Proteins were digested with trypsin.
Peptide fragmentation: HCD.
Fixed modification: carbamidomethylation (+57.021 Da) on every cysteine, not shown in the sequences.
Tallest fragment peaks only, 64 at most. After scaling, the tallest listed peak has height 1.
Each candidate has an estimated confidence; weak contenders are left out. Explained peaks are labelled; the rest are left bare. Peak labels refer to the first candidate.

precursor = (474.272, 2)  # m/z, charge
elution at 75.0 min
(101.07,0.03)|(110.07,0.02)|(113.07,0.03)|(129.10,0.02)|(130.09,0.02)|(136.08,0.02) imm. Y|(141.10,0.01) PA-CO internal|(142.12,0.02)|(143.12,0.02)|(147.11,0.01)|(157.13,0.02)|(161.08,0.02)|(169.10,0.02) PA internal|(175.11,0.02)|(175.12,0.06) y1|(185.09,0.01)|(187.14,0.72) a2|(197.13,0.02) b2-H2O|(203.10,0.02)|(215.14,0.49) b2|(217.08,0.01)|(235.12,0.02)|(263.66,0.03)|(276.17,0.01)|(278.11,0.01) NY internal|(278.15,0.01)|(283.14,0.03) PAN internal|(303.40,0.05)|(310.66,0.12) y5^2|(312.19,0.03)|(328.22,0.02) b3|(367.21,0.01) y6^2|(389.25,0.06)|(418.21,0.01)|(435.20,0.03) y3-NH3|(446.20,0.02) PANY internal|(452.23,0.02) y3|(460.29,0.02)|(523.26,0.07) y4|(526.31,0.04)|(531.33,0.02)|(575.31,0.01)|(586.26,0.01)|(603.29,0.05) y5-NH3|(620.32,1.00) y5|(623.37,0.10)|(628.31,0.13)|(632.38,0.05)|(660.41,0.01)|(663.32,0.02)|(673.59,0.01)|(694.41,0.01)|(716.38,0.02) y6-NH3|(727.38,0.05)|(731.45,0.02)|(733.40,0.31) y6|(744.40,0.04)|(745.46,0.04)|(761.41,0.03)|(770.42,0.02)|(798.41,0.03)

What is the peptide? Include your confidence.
{"TIIPANYR": "firm"}

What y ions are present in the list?
y1, y3, y4, y5 and y6.

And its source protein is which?
Large ribosomal subunit protein bL19m (mRpL19, Q9VHN6), residues 56 to 63.

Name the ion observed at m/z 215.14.
You are looking at b2 at m/z 215.14, which corresponds to the first 2 residues (TI), charge 1+.